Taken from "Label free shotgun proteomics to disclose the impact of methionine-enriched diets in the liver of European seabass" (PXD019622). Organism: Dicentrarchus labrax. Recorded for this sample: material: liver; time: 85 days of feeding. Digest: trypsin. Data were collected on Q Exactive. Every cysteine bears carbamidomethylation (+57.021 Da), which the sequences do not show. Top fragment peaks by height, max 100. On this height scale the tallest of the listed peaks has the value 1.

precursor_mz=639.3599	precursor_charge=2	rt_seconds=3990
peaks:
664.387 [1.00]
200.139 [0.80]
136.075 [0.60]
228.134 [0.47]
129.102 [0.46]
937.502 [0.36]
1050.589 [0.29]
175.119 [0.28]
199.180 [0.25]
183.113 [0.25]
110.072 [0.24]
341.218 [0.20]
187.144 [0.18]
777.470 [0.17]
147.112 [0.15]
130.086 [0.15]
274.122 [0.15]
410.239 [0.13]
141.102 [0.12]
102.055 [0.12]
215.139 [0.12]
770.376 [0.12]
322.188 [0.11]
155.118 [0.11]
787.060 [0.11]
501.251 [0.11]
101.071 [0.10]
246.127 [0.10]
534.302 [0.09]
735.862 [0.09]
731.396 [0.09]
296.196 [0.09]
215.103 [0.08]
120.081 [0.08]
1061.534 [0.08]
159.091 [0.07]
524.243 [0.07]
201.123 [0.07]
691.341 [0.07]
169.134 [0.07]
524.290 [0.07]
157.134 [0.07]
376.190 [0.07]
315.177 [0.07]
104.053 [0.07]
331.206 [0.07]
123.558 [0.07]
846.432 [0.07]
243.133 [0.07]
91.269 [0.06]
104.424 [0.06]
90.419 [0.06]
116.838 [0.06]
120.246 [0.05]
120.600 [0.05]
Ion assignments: 175.12 [y1], 331.21 [y3], 664.39 [y6], 777.47 [y7], 937.50 [y8], 1050.59 [y9], 228.13 [b2], 341.22 [b3], 501.25 [b4], 200.14 [a2], 246.13 [int LC-28], 274.12 [int LC], 110.07 [immonium H]
Potential peptides:
- NILCIPVHGVR (0.99)
Modified residues: only the fixed ones
Chemical formula: C56H96N18O14S
Mass error: -1.7 ppm
Matched intensity: 46%
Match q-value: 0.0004